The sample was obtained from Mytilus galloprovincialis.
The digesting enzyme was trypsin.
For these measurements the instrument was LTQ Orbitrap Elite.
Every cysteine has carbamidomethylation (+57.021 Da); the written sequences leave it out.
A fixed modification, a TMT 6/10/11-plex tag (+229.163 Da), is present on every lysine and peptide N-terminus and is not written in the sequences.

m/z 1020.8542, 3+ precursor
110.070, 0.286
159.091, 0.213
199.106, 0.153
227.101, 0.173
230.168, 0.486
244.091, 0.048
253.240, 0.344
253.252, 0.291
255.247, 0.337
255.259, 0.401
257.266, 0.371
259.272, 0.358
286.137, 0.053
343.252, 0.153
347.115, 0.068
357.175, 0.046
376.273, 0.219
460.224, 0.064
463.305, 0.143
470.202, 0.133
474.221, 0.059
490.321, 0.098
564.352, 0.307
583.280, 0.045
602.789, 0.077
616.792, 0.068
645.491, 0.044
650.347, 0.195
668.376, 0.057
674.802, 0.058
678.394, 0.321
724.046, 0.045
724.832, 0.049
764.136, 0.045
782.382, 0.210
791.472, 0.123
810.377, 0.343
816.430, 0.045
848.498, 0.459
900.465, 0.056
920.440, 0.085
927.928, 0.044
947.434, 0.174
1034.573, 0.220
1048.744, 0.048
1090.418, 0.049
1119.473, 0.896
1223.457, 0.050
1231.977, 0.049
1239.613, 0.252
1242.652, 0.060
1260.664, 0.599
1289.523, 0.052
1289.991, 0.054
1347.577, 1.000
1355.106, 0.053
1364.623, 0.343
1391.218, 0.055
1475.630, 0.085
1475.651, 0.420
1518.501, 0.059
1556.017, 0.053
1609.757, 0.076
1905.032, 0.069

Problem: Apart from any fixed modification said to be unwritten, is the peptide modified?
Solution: None to report.

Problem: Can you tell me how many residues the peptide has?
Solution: Number of residues: 22.

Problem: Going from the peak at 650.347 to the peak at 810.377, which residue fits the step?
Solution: The peaks are 160.030 apart, matching cysteine (C) with carbamidomethylation with residue mass 160.031.

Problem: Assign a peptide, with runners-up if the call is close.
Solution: {"LFCCHGDLDQLVLPEWGLNTSK": "99%"}

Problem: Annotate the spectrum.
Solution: 1347.577: b9; 1119.473: b7; 1260.664: y9; 230.168: cleaved tag; 848.498: y6; 1475.651: b10; 810.377: b4; 678.394: y4; 564.352: y3; 110.070: imm. H; 1034.573: y7; 376.273: y1; 159.091: imm. W; 782.382: a4; 650.347: b3; 947.434: b5; 227.101: internal PE; 199.106: internal PE-CO; 343.252: b1; 463.305: y2; 470.202: internal PEWG; 791.472: y5; 490.321: b2; 616.792: b8^2; 1242.652: y9-H2O; 474.221: b5^2; 286.137: internal GDL; 244.091: internal DQ; 357.175: internal LDQ; 583.280: internal PEWGL

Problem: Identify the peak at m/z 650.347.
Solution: Ion: b3. m/z: 650.347. Corresponds to the first 3 residues (LFC), charge 1+.

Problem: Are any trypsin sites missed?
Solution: The peptide contains none.

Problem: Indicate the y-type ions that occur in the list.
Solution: y1, y2, y3, y4, y5, y6, y7 and y9.

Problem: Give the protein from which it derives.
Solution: palmitoyl-protein hydrolase (MGAL_10B030128, A0A8B6FXZ9), residues 169 to 190.